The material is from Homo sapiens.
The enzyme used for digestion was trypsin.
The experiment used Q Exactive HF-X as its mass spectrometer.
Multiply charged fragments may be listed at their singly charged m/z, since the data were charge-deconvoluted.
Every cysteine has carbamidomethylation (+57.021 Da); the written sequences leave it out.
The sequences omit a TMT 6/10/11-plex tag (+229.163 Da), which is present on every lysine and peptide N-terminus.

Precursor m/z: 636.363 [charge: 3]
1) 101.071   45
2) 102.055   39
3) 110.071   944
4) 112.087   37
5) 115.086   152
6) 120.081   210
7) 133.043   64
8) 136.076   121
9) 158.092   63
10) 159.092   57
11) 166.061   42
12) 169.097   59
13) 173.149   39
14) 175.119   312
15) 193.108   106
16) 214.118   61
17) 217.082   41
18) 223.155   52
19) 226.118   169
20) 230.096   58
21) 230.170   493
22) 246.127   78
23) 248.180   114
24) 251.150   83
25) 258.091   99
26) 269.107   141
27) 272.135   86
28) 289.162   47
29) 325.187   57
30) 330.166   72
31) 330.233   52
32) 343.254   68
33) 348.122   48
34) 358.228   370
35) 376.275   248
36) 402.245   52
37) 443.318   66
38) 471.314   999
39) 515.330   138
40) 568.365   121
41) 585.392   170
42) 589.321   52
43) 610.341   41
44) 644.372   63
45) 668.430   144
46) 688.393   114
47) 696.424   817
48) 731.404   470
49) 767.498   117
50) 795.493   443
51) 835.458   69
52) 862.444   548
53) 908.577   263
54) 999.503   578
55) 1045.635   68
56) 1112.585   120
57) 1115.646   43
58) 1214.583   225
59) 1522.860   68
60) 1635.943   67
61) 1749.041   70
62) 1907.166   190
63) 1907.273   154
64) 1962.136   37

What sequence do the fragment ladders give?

For the precursor at m/z 636.363 in charge state 3+, the neutral mass is 1906.067 Da.

Stepping through the y ions from the C-terminus, beginning from water plus a proton (19.018):
y1 175.119: +156.101 = R
y2 289.162: +114.043 = N
y3 402.245: +113.083 = L/I
y4 515.330: +113.085 = L/I
y5 644.372: +129.042 = E
y6 731.404: +87.032 = S
y7 862.444: +131.040 = M
y8 999.503: +137.059 = H
y9 1112.585: +113.082 = L/I
End of the y ladder to MH+: 794.49 = an unresolved gap

b ladder, read from the N-terminal end, beginning with a proton (1.007):
b1 358.228: +357.221 = Q with the terminal +229.16
b2 471.314: +113.086 = L/I
b3 568.365: +97.051 = P
b4 696.424: +128.059 = Q
b5 795.493: +99.069 = V
b6 908.577: +113.084 = L/I
b7 1045.635: +137.058 = H

The match is QLPQVLHMSELLNR (calculated mass 1906.066 Da). Telling L from I takes more than these masses.

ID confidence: 99%
Marked peaks: 471.314 b2 | 110.071 H immonium | 696.424 b4 | 999.503 y8 | 862.444 y7 | 230.170 cleaved tag | 731.404 y6 | 795.493 b5 | 358.228 b1 | 175.119 y1 | 908.577 b6 | 226.118 internal PQ | 668.430 a4 | 269.107 internal HM | 515.330 y4 | 568.365 b3 | 1112.585 y9 | 767.498 a5 | 272.135 y2-17 | 251.150 internal LH | 330.166 internal SEL | 1045.635 b7 | 443.318 a2 | 158.092 y1-17 | 644.372 y5 | 325.187 internal PQV | 330.233 a1 | 223.155 internal LH-28 | 402.245 y3 | 348.122 internal MSE | 289.162 y2 | 101.071 Q immonium | 217.082 internal SE | 102.055 E immonium | 112.087 R-17 immonium